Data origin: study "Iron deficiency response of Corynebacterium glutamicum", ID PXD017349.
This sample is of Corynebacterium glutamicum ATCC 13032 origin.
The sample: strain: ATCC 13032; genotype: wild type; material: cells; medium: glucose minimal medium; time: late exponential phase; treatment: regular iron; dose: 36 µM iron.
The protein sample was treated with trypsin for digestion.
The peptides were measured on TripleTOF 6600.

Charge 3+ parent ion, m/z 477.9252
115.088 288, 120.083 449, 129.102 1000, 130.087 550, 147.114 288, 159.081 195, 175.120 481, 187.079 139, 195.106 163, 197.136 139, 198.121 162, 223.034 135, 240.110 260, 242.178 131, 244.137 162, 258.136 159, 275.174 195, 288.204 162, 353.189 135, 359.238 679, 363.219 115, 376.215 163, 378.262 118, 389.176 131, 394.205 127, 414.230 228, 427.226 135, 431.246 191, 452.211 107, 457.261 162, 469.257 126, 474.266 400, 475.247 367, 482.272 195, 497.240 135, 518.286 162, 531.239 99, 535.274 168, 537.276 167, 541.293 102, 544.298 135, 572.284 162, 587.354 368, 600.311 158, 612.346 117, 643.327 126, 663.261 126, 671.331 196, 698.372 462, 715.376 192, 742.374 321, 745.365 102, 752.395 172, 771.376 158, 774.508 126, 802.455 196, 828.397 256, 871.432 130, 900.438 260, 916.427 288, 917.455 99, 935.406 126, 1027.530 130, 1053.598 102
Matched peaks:
* 175.12 = y1
* 288.20 = y2
* 359.24 = y3
* 474.27 = y4
* 482.27 = b4-NH3
* 537.28 = b9(2+)
* 587.35 = y5
* 698.37 = y6-NH3
* 802.46 = y7
* 828.40 = b7-NH3
Ranking:
1) LKEQMSQIDALR [98%]
PTMs: none; Precursor mass error: -1.0 ppm; Explained intensity: 24%; Bond coverage: 6 of 11; Species: Corynebacterium glutamicum; Observed mass: 1430.754 Da